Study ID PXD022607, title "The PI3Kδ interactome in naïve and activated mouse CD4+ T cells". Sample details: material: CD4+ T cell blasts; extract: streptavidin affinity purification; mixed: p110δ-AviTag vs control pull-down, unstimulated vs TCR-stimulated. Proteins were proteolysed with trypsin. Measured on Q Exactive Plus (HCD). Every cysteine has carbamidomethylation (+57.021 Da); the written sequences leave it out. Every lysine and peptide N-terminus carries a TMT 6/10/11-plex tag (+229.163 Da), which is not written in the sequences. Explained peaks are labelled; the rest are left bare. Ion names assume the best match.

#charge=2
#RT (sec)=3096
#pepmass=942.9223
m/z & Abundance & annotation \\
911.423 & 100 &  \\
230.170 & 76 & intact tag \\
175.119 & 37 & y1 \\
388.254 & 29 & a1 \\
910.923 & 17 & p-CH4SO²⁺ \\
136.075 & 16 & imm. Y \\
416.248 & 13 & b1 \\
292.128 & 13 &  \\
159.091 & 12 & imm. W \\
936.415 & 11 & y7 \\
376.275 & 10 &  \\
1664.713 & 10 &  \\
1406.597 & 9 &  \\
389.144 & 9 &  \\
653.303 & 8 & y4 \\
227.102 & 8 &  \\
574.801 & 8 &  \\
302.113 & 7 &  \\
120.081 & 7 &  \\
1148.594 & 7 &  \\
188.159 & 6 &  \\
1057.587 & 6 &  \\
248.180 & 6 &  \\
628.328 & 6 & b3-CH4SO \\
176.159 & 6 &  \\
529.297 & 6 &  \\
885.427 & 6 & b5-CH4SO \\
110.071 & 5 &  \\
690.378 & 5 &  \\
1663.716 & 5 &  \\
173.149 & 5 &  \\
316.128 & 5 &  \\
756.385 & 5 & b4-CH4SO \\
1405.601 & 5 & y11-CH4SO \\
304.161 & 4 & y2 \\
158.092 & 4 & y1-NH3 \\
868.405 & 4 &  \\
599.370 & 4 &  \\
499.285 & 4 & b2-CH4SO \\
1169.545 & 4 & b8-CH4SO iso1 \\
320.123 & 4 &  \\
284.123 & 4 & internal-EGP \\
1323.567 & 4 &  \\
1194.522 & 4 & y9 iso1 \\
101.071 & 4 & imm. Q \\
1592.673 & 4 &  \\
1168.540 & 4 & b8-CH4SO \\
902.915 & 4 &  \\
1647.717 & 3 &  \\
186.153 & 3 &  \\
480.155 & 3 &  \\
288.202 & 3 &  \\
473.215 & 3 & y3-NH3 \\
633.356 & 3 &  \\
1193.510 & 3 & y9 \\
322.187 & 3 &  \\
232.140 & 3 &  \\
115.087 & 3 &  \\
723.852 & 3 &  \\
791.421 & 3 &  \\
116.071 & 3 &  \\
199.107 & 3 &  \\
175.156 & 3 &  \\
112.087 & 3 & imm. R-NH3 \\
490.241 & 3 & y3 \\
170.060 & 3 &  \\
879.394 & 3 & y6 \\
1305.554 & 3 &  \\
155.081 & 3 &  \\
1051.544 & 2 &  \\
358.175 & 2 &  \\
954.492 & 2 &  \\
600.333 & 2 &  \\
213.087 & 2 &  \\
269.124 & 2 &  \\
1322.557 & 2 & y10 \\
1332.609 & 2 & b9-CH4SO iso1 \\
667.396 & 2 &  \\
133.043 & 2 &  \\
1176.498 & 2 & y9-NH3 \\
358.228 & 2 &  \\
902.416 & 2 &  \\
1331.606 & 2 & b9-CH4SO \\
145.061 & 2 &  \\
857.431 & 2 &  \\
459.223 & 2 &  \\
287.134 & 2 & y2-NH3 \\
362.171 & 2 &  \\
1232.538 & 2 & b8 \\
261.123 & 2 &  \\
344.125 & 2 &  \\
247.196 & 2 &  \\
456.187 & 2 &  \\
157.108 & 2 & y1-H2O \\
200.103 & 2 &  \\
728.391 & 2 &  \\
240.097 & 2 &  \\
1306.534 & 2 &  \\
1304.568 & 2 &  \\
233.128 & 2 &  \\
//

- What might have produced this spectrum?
  WM(ox)EQEGPEYWER (0.99)